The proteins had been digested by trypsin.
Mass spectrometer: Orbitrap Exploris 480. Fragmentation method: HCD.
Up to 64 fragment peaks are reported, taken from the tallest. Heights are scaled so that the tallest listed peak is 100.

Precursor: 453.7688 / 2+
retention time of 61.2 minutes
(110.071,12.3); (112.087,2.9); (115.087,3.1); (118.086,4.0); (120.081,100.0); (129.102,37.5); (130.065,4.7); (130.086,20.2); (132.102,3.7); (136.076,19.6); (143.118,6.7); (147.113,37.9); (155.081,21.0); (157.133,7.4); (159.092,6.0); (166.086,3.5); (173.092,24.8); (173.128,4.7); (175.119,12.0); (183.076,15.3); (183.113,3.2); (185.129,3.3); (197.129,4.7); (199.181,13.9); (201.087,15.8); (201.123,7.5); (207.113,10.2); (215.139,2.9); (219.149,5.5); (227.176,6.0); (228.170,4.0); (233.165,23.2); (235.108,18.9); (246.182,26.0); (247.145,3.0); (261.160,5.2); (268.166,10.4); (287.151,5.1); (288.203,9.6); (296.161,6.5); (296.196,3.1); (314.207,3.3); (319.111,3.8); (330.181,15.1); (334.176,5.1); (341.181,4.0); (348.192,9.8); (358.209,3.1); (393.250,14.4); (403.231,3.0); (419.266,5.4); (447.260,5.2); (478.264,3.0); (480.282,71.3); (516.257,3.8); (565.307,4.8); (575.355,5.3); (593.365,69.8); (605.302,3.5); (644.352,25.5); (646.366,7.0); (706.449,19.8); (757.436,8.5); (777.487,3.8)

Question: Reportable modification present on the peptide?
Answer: No, there is none to report.

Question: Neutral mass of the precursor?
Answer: 905.523 Da, from (m/z − 1.00728) × 2.

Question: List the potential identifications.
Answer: EAILSFVK
Probability: 0.99

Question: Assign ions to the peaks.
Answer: 120.081: imm. F, 129.102: y1-H2O+, 130.086: y1-NH3+, 147.113: y1+, 157.133: int AI-CO, 173.092: a2+, 173.128: int LS-CO, 183.076: b2-H2O+, 183.113: int LS-H2O, 185.129: int AI, 199.181: int IL-CO, 201.087: b2+, 201.123: int LS, 207.113: int SF-CO, 219.149: int FV-CO, 227.176: int IL, 228.170: y2-H2O+, 235.108: int SF, 246.182: y2+, 247.145: int FV, 296.161: b3-H2O+, 296.196: int ILS-H2O, 314.207: int ILS, 330.181: int LSF-H2O, 334.176: int SFV, 348.192: int LSF, 393.250: y3+, 447.260: int LSFV, 480.282: y4+, 575.355: y5-H2O+, 593.365: y5+, 706.449: y6+, 777.487: y7+

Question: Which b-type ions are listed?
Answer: b2.

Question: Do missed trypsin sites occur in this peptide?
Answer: The peptide contains none.

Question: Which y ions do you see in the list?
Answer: y1, y2, y3, y4, y5, y6 and y7.

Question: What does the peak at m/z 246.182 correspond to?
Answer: The ion y2+ accounts for m/z 246.182: the last 2 residues (VK), charge 1+.